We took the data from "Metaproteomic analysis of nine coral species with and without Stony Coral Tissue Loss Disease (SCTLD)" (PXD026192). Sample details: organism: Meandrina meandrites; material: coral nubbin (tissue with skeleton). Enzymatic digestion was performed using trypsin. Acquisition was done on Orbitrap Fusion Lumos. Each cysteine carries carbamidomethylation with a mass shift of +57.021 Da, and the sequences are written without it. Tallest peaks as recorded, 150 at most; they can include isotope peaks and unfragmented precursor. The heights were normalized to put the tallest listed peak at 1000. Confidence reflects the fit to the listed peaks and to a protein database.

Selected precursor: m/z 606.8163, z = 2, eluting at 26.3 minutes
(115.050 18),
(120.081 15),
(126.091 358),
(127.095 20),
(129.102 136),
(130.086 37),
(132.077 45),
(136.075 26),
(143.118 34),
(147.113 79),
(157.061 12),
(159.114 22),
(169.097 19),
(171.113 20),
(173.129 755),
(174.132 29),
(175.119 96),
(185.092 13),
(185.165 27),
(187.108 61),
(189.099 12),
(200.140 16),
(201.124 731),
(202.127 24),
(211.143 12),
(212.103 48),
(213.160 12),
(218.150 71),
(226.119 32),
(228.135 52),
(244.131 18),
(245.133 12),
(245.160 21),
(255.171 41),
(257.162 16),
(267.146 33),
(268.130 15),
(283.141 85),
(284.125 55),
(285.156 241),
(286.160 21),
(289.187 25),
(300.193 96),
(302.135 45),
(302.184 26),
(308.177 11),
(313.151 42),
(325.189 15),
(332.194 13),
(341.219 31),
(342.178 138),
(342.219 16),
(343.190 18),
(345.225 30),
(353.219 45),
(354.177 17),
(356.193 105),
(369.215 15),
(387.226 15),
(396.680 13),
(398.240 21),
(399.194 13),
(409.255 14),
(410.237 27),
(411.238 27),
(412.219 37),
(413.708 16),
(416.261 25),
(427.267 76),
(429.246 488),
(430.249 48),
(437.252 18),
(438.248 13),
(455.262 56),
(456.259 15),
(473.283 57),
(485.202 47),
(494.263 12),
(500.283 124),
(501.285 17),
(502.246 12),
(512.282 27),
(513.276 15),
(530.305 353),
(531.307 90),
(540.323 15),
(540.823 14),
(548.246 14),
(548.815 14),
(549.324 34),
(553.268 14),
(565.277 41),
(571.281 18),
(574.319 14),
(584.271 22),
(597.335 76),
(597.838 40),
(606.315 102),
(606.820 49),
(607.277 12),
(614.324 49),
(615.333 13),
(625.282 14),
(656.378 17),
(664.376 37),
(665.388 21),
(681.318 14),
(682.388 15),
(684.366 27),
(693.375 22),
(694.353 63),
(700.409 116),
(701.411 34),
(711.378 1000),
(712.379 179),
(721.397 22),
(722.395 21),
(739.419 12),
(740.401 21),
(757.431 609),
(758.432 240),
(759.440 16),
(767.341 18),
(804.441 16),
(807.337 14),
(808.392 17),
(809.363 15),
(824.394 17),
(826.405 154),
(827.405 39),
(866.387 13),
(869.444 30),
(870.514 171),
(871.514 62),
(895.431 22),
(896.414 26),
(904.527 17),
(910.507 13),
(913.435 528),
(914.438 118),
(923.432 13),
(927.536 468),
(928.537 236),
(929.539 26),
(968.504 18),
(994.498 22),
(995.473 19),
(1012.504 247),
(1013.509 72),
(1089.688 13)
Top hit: SLVSDPNAPNAK
Posterior probability: 99%
Other contenders: none
Elemental formula: C51H85N15O19 | Theoretical neutral mass: 1211.6146 Da | Mass error: +2.8 ppm | Explained intensity: 53% | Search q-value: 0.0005 | Stretches of unproven order: S1-L2
Labelled peaks:
711.378,y7+
173.129,a2+
201.124,b2+
913.435,y9+
429.246,y4+
1012.504,y10+
712.379,y7+ iso1
826.405,y8+
129.102,y1-H2O+
500.283,y5+
914.438,y9+ iso1
356.193,y7++
300.193,b3+
283.141,internal PNA
147.113,y1+
1013.509,y10+ iso1
218.150,y2+
694.353,y7-NH3+
187.108,internal VS
284.125,internal VSD-H2O
614.324,y6+
212.103,internal PN
430.249,y4+ iso1
302.135,internal VSD
565.277,internal PNAPNA
827.405,y8+ iso1
412.219,y4-NH3+
130.086,y1-NH3+
174.132,a2+ iso1
185.165,internal LV-CO
411.238,y4-H2O+
896.414,y9-NH3+
202.127,b2+ iso1
159.114,internal VS-CO
994.498,y10-H2O+
895.431,y9-H2O+
995.473,b10+
169.097,internal AP
808.392,y8-H2O+
354.177,internal APNA
501.285,y5+ iso1
413.708,y8++
200.140,y2-H2O+
387.226,b4+
369.215,b4-H2O+
332.194,y3+
615.333,y6+ iso1
502.246,b5+
213.160,internal LV